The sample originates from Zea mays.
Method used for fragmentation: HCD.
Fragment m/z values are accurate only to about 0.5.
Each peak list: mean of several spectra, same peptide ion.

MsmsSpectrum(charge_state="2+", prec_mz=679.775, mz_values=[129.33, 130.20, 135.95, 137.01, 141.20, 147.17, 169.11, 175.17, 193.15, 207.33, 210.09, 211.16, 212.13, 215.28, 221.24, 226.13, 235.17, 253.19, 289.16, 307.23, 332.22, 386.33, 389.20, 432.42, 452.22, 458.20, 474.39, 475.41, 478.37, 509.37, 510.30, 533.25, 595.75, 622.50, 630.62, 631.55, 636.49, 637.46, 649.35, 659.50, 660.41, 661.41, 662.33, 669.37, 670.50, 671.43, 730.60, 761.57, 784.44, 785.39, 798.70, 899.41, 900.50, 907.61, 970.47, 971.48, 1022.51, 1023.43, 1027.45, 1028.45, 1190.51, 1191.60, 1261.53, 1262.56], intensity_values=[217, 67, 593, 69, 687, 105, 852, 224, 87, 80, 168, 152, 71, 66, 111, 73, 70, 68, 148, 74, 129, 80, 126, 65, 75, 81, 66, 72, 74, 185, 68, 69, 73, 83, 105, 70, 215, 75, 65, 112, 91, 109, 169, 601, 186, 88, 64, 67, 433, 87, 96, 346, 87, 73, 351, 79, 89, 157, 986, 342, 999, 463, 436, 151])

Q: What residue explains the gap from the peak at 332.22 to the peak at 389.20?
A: Subtraction gives 56.98, which matches the residue mass of glycine (G) (57.02).

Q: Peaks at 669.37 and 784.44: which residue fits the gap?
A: The gap is 115.07, which matches aspartate (D), residue mass 115.03.

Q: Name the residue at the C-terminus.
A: It is arginine (R).

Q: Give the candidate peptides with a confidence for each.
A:
#1 PAYGADDC(cam)GYGGR, probability 99%

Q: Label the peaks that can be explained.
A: 135.95 Imm-Y, 141.20 a2, 169.11 b2, 175.17 y1, 215.28 y2-NH3, 289.16 y3, 332.22 b3, 389.20 b4, 432.42 a5, 452.22 y4, 509.37 y5, 510.30 y5 isotope, 595.75 y11 2+, 622.50 y12-H2O 2+, 662.33 a7, 669.37 y6, 670.50 y6 isotope, 784.44 y7, 785.39 y7 isotope, 899.41 y8, 900.50 y8 isotope, 970.47 y9, 971.48 y9 isotope, 1027.45 y10, 1028.45 y10 isotope, 1190.51 y11, 1191.60 y11 isotope, 1261.53 y12, 1262.56 y12 isotope

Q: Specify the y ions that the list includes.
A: y1, y3, y4, y5, y6, y7, y8, y9, y10, y11 and y12.

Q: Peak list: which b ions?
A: b2, b3 and b4.

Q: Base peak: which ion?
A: m/z 1190.51, ion y11, the last 11 residues (YGADDCGYGGR), charge 1+.

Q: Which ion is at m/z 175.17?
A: Peak m/z 175.17 -> y1: the last residue (R), charge 1+.